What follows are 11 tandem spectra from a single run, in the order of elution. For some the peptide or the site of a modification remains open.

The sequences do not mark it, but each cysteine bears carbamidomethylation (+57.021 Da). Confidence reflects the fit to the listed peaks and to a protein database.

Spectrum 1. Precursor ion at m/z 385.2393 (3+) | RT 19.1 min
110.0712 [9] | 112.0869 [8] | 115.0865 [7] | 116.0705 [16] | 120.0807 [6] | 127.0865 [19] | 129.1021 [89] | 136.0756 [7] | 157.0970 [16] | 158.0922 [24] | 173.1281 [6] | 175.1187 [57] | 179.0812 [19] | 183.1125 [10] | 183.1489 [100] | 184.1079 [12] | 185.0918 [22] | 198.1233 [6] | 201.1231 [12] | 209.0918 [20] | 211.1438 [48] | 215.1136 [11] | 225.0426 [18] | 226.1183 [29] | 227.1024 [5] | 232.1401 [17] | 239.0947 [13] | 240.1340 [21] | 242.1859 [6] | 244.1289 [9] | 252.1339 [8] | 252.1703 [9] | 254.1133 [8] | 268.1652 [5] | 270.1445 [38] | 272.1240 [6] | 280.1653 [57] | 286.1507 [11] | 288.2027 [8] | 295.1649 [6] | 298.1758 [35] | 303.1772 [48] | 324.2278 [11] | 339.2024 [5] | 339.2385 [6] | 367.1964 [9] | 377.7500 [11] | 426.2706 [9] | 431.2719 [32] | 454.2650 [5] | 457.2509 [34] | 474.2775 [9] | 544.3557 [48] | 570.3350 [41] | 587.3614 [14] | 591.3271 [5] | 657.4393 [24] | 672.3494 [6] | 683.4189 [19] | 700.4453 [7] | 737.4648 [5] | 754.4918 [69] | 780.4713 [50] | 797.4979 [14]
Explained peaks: {"y1": 175.1187, "y2": 232.1401, "y3": 303.1772, "y4": 431.2719, "y5": 544.3557, "y6": 657.4393, "y7": 754.4918, "y7 2+": 377.7500, "y7 3+": 252.1703, "b1": 157.0970, "b2": 272.1240, "b7 2+": 426.2706, "y1-NH3": 158.0922, "y2-NH3": 215.1136, "y3-NH3": 286.1507, "y7-NH3": 737.4648, "b2-H2O": 254.1133, "b4-H2O 2+": 240.1340, "a1": 129.1021, "a2": 244.1289, "internal PIL": 324.2278, "internal KPI": 339.2385, "internal DKPI": 454.2650, "immonium R-NH3": 112.0869}
Assignment: [Carbamyl]-IDKPILKAGR, fair, 65%; alternatively IDKPILK[Carbamyl]AGR, speculative, 15%; alternatively IDK[Carbamyl]PILKAGR, speculative, 10%
The peaks do not settle the modification site.

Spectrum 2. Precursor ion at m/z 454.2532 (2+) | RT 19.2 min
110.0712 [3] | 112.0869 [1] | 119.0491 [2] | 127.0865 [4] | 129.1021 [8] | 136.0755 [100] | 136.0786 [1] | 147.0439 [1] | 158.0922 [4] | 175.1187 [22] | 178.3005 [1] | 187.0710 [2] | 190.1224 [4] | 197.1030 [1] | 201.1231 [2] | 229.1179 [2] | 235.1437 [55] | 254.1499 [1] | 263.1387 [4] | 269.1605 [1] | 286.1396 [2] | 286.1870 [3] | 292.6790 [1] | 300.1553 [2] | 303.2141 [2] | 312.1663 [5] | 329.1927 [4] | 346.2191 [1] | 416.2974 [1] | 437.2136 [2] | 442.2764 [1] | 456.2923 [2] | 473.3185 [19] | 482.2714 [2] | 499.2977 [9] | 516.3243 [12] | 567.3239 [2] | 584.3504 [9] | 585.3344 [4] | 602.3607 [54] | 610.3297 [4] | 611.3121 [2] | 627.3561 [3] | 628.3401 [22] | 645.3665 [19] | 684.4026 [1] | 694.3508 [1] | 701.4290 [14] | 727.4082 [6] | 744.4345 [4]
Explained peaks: {"y1": 175.1187, "y2": 346.2191, "y4": 516.3243, "y5": 645.3665, "y6": 744.4345, "b2": 263.1387, "y1-NH3": 158.0922, "y2-NH3": 329.1927, "y3-NH3": 442.2764, "y4-NH3": 499.2977, "y5-H2O": 627.3561, "y5-NH3": 628.3401, "y6-NH3": 727.4082, "a2": 235.1437, "internal EG": 187.0710, "internal VE-CO": 201.1231, "internal VE": 229.1179, "internal VEG": 286.1396, "internal EGL": 300.1553, "immonium R-NH3": 112.0869, "immonium Y": 136.0755}
Assignment: YVEGLK[Carbamyl]R, tentative, 60%; alternatively [Carbamyl]-YVEGLKR, speculative, 20%
The peaks do not settle the modification site.

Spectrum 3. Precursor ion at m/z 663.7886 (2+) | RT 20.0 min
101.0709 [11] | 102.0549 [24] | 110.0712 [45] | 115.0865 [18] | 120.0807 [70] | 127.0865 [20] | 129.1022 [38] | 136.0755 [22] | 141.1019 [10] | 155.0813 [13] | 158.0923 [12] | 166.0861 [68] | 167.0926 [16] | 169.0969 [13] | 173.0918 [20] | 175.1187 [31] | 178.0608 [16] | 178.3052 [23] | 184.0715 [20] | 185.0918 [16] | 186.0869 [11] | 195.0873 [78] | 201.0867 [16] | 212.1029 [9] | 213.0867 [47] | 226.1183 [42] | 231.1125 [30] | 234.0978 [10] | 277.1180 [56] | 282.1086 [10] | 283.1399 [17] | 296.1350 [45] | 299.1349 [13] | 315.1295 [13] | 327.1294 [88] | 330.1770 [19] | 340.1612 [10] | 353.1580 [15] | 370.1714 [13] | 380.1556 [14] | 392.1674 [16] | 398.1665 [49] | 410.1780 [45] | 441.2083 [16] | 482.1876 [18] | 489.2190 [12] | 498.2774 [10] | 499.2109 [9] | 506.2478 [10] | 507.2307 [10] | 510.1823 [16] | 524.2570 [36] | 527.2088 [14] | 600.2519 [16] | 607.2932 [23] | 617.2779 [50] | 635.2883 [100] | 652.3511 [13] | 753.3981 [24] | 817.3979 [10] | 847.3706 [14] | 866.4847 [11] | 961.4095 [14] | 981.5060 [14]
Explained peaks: {"y1": 166.0861, "b2": 195.0873, "b3": 296.1350, "b4": 353.1580, "b5": 410.1780, "b6": 507.2307, "b7": 635.2883, "b9": 847.3706, "b10": 961.4095, "y2-H2O": 277.1180, "b5-H2O": 392.1674, "b6-H2O": 489.2190, "b7-H2O": 617.2779, "a2": 167.0926, "a7": 607.2932, "internal GP-CO": 127.0865, "internal GP": 155.0813, "internal NA-CO": 158.0923, "internal AE-CO": 173.0918, "internal PD-CO": 185.0918, "internal NA": 186.0869, "internal AE": 201.0867, "internal GGP": 212.1029, "internal PD": 213.0867, "internal PQ": 226.1183, "internal GPQ": 283.1399, "internal NAE": 315.1295, "internal PDN": 327.1294, "internal GGPQ": 340.1612, "internal PDNA": 398.1665, "internal PDNAE": 527.2088, "immonium Q": 101.0709, "immonium E": 102.0549, "immonium H": 110.0712, "immonium F": 120.0807}
Assignment: GHTGGPQPDNAEF, firm, 99%
Mods: none; Formula: C56H79N17O21; Precursor error: -0.7 ppm; Explained intensity: 69%; Bonds covered: 9 of 12; Order not shown by the fragments: G1-H2, P8-D9, A11-E12

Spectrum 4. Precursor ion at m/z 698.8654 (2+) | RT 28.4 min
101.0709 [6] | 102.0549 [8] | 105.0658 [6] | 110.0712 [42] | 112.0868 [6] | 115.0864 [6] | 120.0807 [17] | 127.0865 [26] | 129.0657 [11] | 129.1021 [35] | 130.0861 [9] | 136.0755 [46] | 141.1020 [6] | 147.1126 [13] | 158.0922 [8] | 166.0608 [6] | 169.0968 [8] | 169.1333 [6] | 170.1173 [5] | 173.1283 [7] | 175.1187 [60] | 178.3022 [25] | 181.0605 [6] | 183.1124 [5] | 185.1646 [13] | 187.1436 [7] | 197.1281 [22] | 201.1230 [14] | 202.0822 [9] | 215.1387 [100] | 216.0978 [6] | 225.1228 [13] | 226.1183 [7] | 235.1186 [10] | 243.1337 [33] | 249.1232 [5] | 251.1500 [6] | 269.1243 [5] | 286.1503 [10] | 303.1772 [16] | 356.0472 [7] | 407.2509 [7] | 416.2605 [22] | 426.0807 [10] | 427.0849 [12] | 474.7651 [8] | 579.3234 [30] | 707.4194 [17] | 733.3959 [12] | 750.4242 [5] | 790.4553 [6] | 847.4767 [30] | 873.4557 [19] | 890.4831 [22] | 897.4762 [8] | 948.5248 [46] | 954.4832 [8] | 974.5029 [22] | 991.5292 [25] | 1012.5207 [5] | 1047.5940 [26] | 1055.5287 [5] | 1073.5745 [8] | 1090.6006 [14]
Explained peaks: {"y1": 175.1187, "y2": 303.1772, "y3": 416.2605, "y4": 579.3234, "y5": 750.4242, "y7": 954.4832, "y8": 1055.5287, "b2": 243.1337, "y1-NH3": 158.0922, "y2-NH3": 286.1503, "y5-NH3": 733.3959, "y7-CH4SO": 890.4831, "y8-CH4SO": 991.5292, "y9-CH4SO": 1090.6006, "b2-H2O": 225.1228, "a1": 102.0549, "a2": 215.1387, "immonium Q": 101.0709, "immonium R-NH3": 112.0868, "immonium Y": 136.0755}
Assignment: EIVTGM[Oxidation]K[Carbamyl]YIQR, good, 90%
Mods: oxidation on M6 and carbamylation on K7; Formula: C60H101N17O19S; Precursor error: -1.3 ppm; Explained intensity: 44%; Bonds covered: 8 of 10; Order not shown by the fragments: E1-I2, G5-M6

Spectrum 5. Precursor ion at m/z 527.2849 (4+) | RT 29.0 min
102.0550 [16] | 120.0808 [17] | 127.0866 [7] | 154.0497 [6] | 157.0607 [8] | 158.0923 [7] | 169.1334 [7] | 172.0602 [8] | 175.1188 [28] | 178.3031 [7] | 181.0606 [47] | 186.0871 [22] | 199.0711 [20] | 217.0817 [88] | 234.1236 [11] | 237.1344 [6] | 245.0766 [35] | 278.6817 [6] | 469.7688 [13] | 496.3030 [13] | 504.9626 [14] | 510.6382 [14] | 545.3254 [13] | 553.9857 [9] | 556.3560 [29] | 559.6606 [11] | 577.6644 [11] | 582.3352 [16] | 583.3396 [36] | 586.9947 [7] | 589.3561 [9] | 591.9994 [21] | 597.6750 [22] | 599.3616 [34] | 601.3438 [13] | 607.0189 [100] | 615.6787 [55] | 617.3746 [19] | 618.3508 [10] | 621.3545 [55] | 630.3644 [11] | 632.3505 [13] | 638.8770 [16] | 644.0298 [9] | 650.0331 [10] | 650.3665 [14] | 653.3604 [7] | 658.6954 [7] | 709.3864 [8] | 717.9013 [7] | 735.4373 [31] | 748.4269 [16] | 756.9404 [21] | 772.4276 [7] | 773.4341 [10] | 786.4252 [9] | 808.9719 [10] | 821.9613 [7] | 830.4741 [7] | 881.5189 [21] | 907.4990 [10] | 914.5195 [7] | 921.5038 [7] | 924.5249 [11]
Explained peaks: none made
Assignment: not identified

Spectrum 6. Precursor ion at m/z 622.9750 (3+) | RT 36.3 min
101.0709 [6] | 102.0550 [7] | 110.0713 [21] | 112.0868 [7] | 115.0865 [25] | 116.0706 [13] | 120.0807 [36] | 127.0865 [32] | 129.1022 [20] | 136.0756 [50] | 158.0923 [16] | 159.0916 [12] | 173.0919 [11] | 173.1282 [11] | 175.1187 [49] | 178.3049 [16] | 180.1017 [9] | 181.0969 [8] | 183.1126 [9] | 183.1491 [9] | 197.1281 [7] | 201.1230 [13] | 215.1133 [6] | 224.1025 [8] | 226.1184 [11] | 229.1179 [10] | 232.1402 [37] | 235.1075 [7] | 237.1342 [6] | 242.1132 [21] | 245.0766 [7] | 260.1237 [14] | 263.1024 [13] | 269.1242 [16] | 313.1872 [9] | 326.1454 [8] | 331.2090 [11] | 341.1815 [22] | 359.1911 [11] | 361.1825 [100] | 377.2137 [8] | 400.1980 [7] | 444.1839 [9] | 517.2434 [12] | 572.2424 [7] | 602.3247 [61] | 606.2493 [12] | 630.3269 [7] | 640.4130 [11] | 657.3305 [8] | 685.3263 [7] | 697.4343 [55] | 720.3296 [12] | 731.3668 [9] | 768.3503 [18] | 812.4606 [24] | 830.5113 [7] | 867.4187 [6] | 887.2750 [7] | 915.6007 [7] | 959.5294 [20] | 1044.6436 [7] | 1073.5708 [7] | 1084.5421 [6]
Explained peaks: {"y1": 175.1187, "y3": 377.2137, "y5": 602.3247, "y6": 731.3668, "b4": 517.2434, "b5": 630.3269, "y1-NH3": 158.0923, "b2-CH4SO": 197.1281, "immonium Q": 101.0709, "immonium E": 102.0550, "immonium R-NH3": 112.0868, "immonium Y": 136.0756}
Assignment: LM[Oxidation]QQLLDNYEPQTTR as its M+1 isotope, fair, 80%

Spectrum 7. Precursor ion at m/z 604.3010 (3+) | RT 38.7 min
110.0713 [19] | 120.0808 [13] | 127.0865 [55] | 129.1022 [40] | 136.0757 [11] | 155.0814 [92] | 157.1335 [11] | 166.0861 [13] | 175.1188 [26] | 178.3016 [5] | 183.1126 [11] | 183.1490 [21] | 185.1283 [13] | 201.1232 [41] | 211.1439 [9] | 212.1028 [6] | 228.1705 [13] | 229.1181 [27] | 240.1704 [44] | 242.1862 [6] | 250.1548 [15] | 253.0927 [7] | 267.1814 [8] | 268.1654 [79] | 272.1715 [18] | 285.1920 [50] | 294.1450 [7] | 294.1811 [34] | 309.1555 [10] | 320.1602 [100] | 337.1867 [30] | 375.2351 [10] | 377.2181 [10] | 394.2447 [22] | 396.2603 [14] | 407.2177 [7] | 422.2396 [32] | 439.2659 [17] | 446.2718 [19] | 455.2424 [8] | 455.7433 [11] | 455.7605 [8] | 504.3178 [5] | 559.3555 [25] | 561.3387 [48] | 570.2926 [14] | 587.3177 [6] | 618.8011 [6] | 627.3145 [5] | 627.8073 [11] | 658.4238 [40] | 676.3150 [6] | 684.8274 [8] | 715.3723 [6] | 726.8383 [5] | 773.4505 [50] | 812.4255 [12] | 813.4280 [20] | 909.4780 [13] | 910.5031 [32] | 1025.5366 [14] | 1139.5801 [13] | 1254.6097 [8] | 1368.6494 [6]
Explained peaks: {"y1": 175.1188, "y3": 375.2351, "y4": 446.2718, "y5": 559.3555, "y6": 658.4238, "y7": 773.4505, "y8": 910.5031, "y8 2+": 455.7605, "y9": 1025.5366, "y10": 1139.5801, "y10 2+": 570.2926, "y11": 1254.6097, "y11 2+": 627.8073, "y12": 1368.6494, "y12 2+": 684.8274, "b2": 229.1181, "y11-H2O 2+": 618.8011, "y12-NH3 2+": 676.3150, "y13-NH3 2+": 726.8383, "a2": 201.1232, "immonium H": 110.0713}
Assignment: IDITNN[Deamidated]NDHDVLATVR, good, 85%; alternatively IDITN[Deamidated]NNDHDVLATVR, speculative, 15%
The peaks do not settle the modification site.
Mods: deamidation on N6; Formula: C75H123N23O29; Precursor error: -2.5 ppm; Explained intensity: 29%; Bonds covered: 12 of 15; Order not shown by the fragments: I1-D2, I3-T4, T14-V15

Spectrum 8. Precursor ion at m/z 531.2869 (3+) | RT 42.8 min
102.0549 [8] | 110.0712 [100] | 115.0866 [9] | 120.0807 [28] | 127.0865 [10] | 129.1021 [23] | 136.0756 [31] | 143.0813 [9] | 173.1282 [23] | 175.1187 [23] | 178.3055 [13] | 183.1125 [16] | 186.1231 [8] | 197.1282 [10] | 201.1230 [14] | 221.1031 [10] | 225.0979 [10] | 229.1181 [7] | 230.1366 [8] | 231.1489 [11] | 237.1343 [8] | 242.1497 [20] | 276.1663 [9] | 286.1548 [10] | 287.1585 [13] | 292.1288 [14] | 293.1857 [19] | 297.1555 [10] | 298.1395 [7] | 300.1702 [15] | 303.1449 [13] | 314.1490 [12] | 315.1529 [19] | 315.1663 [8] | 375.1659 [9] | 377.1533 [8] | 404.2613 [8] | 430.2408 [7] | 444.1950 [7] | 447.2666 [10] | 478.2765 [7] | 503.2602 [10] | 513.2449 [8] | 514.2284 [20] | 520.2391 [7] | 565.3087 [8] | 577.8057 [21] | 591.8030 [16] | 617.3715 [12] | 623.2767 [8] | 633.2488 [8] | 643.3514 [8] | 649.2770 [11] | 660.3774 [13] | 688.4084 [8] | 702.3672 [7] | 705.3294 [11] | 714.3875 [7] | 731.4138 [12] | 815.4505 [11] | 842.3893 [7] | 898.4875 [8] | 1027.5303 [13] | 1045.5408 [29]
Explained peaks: {"y1": 175.1187, "y2": 276.1663, "y3": 447.2666, "y5": 660.3774, "y6": 731.4138, "b2": 229.1181, "b4": 520.2391, "y3-NH3": 430.2408, "y5-NH3": 643.3514, "y6-NH3": 714.3875, "a2": 201.1230, "immonium E": 102.0549, "immonium Y": 136.0756}
Assignment: LDYQLEVANVK[Carbamyl]TR, fair, 75%

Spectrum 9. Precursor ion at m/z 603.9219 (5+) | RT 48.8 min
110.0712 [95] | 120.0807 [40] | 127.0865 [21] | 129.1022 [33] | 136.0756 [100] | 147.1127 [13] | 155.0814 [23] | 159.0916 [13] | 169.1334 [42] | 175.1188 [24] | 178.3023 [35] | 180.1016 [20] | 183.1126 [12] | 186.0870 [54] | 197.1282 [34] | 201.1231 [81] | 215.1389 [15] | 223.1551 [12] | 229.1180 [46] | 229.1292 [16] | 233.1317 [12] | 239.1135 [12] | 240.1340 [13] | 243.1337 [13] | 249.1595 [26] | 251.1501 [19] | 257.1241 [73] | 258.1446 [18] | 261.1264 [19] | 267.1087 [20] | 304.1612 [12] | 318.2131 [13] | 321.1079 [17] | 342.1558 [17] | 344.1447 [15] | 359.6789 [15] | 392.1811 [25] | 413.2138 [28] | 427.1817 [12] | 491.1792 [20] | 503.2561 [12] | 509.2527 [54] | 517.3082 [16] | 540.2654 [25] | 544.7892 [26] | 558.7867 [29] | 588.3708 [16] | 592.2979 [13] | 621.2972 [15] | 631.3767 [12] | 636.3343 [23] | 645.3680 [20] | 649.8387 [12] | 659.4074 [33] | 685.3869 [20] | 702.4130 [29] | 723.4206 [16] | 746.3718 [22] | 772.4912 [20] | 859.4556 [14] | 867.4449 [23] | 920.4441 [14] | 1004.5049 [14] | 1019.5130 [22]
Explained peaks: {"y1": 147.1127, "y3": 413.2138, "y7": 867.4449, "y8": 1004.5049, "y11 2+": 636.3343, "b2": 197.1282, "b11 2+": 558.7867, "y1-H2O": 129.1022, "y2-H2O": 258.1446, "a2": 169.1334, "internal HGF": 342.1558, "internal PTGEVH": 621.2972, "immonium H": 110.0712, "immonium F": 120.0807}
Assignment: VPPTGEVHIEGVISNLTPGLHGFHIHEK as its M+1 isotope, good, 90%
Mods: none; Formula: C137H212N38O39; Explained intensity: 26%; Bonds covered: 7 of 27; Order not shown by the fragments: V1-P2, P3-G11, V12-T17, P18-L20, G22-I25, H26-E27

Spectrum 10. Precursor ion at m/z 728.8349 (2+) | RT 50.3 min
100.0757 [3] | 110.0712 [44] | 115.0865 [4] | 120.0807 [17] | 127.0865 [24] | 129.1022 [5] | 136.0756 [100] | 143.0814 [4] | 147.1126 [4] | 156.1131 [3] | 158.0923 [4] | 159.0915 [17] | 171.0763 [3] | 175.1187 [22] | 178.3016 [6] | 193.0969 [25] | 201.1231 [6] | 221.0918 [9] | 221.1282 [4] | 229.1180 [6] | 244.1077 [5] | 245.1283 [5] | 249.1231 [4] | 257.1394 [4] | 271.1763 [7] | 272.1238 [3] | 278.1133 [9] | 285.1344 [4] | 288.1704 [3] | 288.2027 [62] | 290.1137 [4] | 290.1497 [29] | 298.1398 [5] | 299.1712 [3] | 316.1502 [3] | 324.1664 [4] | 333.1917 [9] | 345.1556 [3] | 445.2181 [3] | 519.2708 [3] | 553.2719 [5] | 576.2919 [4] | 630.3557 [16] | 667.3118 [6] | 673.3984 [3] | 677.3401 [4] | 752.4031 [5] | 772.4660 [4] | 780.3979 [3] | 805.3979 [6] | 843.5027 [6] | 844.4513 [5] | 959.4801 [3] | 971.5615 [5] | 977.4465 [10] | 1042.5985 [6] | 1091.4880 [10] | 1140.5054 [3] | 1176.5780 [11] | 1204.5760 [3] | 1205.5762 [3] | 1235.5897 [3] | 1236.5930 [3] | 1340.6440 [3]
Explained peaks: {"y1": 147.1126, "y2": 333.1917, "y3": 519.2708, "y4": 576.2919, "y5": 677.3401, "y7": 805.3979, "b2": 221.0918, "y1-H2O": 129.1022, "b3-H2O": 290.1137, "a2": 193.0969, "internal TGW": 345.1556, "immonium Y": 136.0756, "immonium W": 159.0915}
Assignment: GYSTGWGATGWWK, good, 90%
Mods: none; Formula: C70H89N17O18; Precursor error: -1.3 ppm; Explained intensity: 32%; Bonds covered: 7 of 12; Order not shown by the fragments: G1-Y2, S3-W6, G7-A8

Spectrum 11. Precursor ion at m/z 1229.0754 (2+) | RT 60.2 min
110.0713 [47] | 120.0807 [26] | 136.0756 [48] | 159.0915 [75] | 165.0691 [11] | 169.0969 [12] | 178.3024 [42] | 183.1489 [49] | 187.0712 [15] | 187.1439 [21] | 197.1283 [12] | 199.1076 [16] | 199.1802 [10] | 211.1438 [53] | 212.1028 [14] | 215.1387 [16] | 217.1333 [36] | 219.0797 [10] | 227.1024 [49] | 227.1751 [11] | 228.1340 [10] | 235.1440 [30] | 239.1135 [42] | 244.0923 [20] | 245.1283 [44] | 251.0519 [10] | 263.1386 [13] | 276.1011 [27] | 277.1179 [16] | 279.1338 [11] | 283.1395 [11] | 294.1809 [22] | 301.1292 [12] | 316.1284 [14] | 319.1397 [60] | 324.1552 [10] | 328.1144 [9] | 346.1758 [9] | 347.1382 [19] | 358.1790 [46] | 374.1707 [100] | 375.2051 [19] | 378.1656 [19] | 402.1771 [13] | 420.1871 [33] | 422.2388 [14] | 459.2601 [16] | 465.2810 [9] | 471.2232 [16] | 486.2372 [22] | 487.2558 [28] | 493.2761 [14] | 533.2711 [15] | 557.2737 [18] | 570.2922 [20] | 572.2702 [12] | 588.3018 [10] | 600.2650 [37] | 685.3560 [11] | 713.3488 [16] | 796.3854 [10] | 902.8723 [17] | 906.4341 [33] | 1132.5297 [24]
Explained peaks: {"y2": 319.1397, "y3": 420.1871, "y4": 533.2711, "y7": 906.4341, "y9": 1132.5297, "b3": 244.0923, "y2-H2O": 301.1292, "y3-H2O": 402.1771, "internal PEP": 324.1552, "internal M[Oxidation]QA": 347.1382, "internal PLM[Oxidation]": 358.1790, "internal EPF": 374.1707, "internal PEPF": 471.2232, "internal PLM[Oxidation]Q": 486.2372, "internal PFEI": 487.2558, "internal PLM[Oxidation]QA": 557.2737, "internal PFEIT": 588.3018, "internal PEPFE": 600.2650, "internal PEPFEI": 713.3488, "immonium H": 110.0713, "immonium F": 120.0807, "immonium Y": 136.0756, "immonium W": 159.0915}
Assignment: GGEWEPLM[Oxidation]QAPIPEPFEITHY, fair, 70%

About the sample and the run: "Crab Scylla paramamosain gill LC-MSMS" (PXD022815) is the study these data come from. The sample comes from Scylla paramamosain. Enzyme: trypsin. The instrument was Orbitrap Fusion Lumos, and the fragmentation method was HCD.